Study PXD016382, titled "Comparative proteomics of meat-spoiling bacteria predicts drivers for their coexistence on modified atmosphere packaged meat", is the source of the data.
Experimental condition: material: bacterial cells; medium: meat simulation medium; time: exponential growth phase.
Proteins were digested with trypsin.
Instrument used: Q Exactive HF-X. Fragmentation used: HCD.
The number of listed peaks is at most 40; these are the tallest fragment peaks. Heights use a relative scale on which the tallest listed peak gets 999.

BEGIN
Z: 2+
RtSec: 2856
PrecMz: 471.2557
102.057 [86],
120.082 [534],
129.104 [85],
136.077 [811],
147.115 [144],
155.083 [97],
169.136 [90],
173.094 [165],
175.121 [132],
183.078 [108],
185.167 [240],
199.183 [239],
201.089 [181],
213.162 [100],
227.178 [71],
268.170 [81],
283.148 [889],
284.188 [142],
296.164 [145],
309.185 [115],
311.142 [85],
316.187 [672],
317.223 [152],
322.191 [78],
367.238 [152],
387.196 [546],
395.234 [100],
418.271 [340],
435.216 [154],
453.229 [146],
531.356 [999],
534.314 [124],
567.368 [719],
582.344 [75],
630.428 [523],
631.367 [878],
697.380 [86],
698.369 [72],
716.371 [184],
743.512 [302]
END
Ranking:
1) YFPVM[+15.9949]LR - 95%
Modifications: oxidation on M5
Elemental formula: C45H68N10O10S
Error: +13.6 ppm
Bond coverage: 3 of 6
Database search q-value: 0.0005
Marked peaks: 120.082: immonium F, 136.077: immonium Y, 175.121: y1, 283.148: a2, 284.188: y5-CH4SO++, 311.142: b2, 316.187: y5++, 534.314: y4, 567.368: y5-CH4SO, 631.367: y5